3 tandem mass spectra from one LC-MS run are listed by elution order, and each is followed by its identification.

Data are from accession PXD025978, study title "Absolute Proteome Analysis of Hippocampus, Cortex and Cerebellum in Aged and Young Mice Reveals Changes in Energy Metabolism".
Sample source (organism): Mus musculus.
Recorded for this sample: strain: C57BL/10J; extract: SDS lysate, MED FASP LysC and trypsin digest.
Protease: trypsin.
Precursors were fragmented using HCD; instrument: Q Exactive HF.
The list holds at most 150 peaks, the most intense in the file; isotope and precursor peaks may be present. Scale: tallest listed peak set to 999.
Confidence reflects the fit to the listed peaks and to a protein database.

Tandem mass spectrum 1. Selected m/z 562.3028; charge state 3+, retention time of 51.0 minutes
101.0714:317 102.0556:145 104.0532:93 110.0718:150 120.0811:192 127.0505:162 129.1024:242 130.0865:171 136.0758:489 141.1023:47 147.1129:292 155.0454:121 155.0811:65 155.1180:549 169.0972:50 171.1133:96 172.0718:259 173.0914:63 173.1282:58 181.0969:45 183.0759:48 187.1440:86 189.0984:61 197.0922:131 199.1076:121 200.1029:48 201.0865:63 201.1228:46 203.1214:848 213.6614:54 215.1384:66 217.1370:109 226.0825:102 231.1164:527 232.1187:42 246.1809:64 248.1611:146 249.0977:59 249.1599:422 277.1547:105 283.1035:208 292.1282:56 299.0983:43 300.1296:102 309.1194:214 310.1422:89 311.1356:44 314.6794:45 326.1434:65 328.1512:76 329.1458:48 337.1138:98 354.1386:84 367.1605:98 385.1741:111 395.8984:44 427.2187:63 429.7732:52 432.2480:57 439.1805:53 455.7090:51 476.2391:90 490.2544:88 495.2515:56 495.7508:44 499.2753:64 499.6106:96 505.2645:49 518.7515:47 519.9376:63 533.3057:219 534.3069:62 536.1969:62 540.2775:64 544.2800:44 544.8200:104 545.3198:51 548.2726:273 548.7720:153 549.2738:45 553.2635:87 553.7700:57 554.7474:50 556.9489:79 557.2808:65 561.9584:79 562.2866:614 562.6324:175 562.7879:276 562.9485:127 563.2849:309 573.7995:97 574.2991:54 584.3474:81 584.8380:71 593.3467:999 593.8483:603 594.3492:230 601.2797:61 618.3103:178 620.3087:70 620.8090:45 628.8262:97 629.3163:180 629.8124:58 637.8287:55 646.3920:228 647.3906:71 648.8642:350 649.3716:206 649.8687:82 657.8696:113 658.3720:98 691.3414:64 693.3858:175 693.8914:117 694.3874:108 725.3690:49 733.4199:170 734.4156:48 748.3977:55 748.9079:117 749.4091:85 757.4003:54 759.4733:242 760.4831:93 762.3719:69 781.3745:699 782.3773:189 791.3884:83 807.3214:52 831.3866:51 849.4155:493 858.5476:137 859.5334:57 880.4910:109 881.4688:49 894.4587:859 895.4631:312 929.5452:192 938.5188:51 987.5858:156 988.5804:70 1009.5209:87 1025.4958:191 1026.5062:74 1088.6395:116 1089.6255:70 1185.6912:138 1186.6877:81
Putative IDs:
1) GNQAEPTEVIIRETK: near certain, 99%
Theoretical neutral mass: 1683.8792 Da; Bonds covered: 12 of 14; Source protein: 480-kDa ankyrinG (Ank3, W6PPR4); Residues: 2327-2341; Observed mass: 1683.887 Da
Marked peaks:
mz,ion
101.0714,Q immonium
102.0556,E immonium
129.1024,y1-H2O
130.0865,y1-NH3
147.1129,y1
155.0454,b2-NH3
172.0718,b2
248.1611,y2
283.1035,b3-NH3
300.1296,b3
310.1422,internal EPT-H2O
311.1356,internal QAE-H2O
328.1512,internal EPT
329.1458,internal QAE
354.1386,b4-NH3
427.2187,internal PTEV
429.7732,y7(2+)
533.3057,y4
534.3069,y4 M+1
544.8200,y9(2+)
545.3198,y9(2+) M+1
584.3474,y10-H2O(2+)
584.8380,y10-NH3(2+)
593.3467,y10(2+)
593.8483,y10(2+) M+1
594.3492,y10(2+) M+2
646.3920,y5
647.3906,y5 M+1
648.8642,y11-H2O(2+)
649.3716,y11-H2O(2+) M+1
649.8687,y11-H2O(2+) M+2
657.8696,y11(2+)
658.3720,y11(2+) M+1
693.3858,y12(2+)
693.8914,y12(2+) M+1
694.3874,y12(2+) M+2
748.9079,y13-NH3(2+)
749.4091,y13-NH3(2+) M+1
759.4733,y6
760.4831,y6 M+1
858.5476,y7
987.5858,y8
988.5804,y8 M+1
1088.6395,y9
1185.6912,y10
1186.6877,y10 M+1
Probably mixed in: VMIYQDEVK (2+), giving b2 231.1164, y2 246.1809, y4 490.2544, y5 618.3103, y6 781.3745, y7 894.4587, y8 1025.4958

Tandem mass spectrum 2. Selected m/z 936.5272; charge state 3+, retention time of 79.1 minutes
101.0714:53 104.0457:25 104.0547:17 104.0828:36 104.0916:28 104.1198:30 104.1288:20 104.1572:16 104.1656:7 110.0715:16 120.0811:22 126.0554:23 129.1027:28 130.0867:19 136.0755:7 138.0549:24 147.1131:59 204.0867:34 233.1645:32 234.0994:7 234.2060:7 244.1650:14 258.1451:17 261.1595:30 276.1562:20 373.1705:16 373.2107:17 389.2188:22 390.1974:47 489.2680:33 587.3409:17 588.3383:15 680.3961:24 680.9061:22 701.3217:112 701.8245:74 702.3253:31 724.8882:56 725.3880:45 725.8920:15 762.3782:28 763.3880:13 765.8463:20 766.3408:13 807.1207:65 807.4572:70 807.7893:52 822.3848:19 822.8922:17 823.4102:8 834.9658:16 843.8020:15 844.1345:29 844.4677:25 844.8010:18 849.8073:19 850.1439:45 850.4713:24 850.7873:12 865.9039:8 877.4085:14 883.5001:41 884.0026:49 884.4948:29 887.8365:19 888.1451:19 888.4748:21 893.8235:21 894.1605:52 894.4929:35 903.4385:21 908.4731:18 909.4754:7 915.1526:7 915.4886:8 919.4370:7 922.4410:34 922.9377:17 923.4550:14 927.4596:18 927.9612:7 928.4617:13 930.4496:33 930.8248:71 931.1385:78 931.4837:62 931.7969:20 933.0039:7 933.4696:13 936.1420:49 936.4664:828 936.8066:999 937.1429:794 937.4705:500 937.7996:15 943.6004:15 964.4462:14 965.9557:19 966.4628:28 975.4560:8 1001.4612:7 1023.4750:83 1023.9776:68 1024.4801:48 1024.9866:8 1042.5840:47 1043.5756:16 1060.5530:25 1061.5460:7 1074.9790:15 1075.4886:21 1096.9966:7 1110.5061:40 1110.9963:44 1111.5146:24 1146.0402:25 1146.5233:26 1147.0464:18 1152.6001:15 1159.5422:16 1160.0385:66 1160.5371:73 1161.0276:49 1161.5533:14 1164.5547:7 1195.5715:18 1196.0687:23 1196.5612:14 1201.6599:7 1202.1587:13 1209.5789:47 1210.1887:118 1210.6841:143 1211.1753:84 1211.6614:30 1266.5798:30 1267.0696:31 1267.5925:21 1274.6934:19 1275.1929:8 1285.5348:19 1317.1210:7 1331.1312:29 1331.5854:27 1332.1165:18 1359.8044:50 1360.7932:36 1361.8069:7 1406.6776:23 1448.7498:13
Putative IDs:
1) FLQPGSQRKPPPDGPYVEVVRTVLK: very likely, 90%
Theoretical neutral mass: 2806.5494 Da; Bonds covered: 8 of 24; Source protein: Glutathione S-transferase A4 (Gsta4, P24472); Residues: 197-221; Observed mass: 2806.560 Da
Marked peaks:
mz,ion
101.0714,Q immonium
120.0811,F immonium
129.1027,y1-H2O
130.0867,y1-NH3
136.0755,Y immonium
147.1131,y1
233.1645,a2
261.1595,b2
389.2188,b3
680.3961,y12(2+)
724.8882,b13(2+)
725.3880,b13(2+) M+1
725.8920,b13(2+) M+2
807.1207,y22(3+)
807.4572,y22(3+) M+1
807.7893,y22(3+) M+2
834.9658,y15(2+)
849.8073,y23(3+)
850.1439,y23(3+) M+1
850.4713,y23(3+) M+2
883.5001,y16(2+)
884.0026,y16(2+) M+1
933.0039,b17(2+)
943.6004,y8
1042.5840,b9
1201.6599,y22-NH3(2+)
1202.1587,y22-NH3(2+) M+1
1210.1887,y22(2+)
1210.6841,y22(2+) M+1
1211.1753,y22(2+) M+2
1274.6934,b23(2+)
1275.1929,b23(2+) M+1
1359.8044,y12
1448.7498,b13

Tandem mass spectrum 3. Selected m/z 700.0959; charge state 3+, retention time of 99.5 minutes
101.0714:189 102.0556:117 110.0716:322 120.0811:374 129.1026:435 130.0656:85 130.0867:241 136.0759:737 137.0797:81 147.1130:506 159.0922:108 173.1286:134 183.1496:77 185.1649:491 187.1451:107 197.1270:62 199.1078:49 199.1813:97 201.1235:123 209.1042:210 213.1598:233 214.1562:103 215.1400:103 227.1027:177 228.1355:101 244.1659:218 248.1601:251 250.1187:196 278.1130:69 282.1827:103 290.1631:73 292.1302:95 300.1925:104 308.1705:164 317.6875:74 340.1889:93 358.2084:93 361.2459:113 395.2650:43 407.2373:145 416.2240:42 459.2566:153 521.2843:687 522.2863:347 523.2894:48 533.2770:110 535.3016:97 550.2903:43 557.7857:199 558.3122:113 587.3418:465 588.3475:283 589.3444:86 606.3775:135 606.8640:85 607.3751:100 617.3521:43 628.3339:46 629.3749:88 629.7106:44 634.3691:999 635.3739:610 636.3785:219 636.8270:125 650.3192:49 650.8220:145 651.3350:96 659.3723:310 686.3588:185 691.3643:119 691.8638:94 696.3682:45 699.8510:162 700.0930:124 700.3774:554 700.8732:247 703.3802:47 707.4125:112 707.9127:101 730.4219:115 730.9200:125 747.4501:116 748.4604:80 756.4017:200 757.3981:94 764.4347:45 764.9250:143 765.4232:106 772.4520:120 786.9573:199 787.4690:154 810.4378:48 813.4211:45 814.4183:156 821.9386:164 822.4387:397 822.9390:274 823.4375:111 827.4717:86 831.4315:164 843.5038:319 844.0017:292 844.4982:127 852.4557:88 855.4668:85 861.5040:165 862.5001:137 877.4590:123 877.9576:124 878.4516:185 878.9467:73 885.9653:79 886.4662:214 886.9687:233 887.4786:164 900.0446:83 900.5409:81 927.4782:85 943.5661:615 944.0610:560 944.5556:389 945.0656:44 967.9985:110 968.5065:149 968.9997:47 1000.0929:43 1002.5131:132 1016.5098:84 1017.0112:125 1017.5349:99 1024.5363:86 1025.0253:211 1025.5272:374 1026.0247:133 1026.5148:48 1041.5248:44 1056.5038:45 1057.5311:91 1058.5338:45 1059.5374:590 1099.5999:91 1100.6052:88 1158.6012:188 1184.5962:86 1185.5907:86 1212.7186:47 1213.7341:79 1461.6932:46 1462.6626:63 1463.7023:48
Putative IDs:
1) VLSILISRKPEQIVDFLK: very likely, 90%
Theoretical neutral mass: 2097.2562 Da; Bonds covered: 6 of 17; Source protein: Serine/threonine-protein phosphatase 6 regulatory subunit 3 (Ppp6r3, Q922D4); Residues: 127-144; Observed mass: 2097.266 Da
Marked peaks:
mz,ion
101.0714,Q immonium
102.0556,E immonium
120.0811,F immonium
129.1026,y1-H2O
130.0867,y1-NH3
147.1130,y1
185.1649,a2
213.1598,b2
282.1827,b3-H2O
300.1925,b3
395.2650,b4-H2O
629.3749,y16(3+)
629.7106,y16(3+) M+1
700.0930,precursor(3+)
730.4219,y12(2+)
730.9200,y12(2+) M+1
786.9573,y13(2+)
843.5038,y14(2+)
844.0017,y14(2+) M+1
844.4982,y14(2+) M+2
900.0446,y15(2+)
900.5409,y15(2+) M+1
943.5661,y16(2+)
944.0610,y16(2+) M+1
944.5556,y16(2+) M+2
945.0656,y16(2+) M+3
Probably mixed in: HAVVNLINYQDDAELATRAIPELTK (4+), giving b2 209.1042, y2 248.1601, b3 308.1705, y3 361.2459, b5 521.2843, y5 587.3418, b6 634.3691, b7 747.4501